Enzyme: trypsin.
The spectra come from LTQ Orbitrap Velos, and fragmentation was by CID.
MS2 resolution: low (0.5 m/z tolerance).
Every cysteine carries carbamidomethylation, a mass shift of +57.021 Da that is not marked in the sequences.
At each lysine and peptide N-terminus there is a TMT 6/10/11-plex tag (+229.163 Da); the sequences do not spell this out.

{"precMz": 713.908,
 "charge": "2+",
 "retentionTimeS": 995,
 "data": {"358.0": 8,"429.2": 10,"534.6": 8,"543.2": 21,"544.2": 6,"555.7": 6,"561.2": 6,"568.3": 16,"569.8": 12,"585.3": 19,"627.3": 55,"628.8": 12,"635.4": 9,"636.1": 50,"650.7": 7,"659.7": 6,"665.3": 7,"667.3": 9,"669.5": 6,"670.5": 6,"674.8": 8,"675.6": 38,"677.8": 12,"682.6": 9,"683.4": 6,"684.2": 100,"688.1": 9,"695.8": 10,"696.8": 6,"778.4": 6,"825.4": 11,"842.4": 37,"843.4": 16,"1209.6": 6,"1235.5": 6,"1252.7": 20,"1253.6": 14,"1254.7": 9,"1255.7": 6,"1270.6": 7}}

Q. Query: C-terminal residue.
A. Arginine, i.e. R.

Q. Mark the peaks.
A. b2+ (358.0) | b3+ (429.2) | y5-H2O+ (543.2) | y5+ (561.2) | b4-NH3+ (568.3) | b10++ (569.8) | b4+ (585.3) | b11++ (627.3) | b5-NH3+ (665.3) | b6-NH3+ (778.4) | y8-NH3+ (825.4) | y8+ (842.4) | y8+ iso1 (843.4) | b11-NH3+ (1235.5) | b11+ (1252.7) | b11+ iso1 (1253.6)

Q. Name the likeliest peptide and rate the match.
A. GAARPLASNANR
How sure: near certain
Alternatives: none in contention

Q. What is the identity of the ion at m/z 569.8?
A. The peak at m/z 569.8 is the ion b10++, which here means the first 10 residues (GAARPLASNA), charge 2+.

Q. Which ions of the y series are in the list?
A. y5 and y8.